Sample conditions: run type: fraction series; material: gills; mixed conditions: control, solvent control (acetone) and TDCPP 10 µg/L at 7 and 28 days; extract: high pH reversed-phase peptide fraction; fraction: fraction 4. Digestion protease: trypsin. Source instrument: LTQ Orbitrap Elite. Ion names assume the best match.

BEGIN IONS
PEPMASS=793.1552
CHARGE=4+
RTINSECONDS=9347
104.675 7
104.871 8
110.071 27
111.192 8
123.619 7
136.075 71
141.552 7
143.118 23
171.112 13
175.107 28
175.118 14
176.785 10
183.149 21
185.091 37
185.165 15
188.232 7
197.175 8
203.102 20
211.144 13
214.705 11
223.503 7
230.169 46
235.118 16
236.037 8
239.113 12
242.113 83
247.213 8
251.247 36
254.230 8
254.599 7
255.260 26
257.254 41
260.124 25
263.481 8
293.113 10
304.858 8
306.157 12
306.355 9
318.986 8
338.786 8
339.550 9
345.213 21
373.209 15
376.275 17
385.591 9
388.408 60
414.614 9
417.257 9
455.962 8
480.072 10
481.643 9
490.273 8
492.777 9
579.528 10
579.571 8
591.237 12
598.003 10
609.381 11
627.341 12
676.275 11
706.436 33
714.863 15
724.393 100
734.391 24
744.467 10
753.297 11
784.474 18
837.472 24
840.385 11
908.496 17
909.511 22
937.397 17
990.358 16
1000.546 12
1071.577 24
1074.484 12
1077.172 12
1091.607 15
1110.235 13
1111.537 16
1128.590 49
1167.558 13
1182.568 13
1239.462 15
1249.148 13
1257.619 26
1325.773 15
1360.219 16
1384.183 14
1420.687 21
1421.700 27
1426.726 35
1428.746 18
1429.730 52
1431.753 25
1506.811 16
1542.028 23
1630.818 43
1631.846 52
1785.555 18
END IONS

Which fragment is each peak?
110.07 -> imm H | 136.08 -> imm Y | 175.11 -> a2+ | 175.12 -> y1+ | 185.09 -> b2-H2O+ | 203.10 -> b2+ | 242.11 -> b3-H2O+ | 260.12 -> b3+ | 306.16 -> y2+ | 345.21 -> a4+ | 373.21 -> b4+ | 490.27 -> y4+ | 627.34 -> y5+ | 724.39 -> y6+ | 837.47 -> y7+ | 908.50 -> y8+ | 1071.58 -> y9+ | 1128.59 -> y10+ | 1257.62 -> y11+ | 1420.69 -> y12+ | 1421.70 -> y12+ M+1 | 1630.82 -> y14+

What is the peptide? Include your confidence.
{"TTGIVLDSGDGVSHTVPIYEGYALPHAIMR": 0.99}

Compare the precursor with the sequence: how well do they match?
Error +0.1 ppm vs. calculated m/z 793.1551.

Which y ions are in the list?
y1, y2, y4, y5, y6, y7, y8, y9, y10, y11, y12 and y14.

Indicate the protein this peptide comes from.
Actin (MGAL_10B092169A, A0A8B6GYR0), residues 149 to 178; the same sequence is also encoded elsewhere (other genes: 2).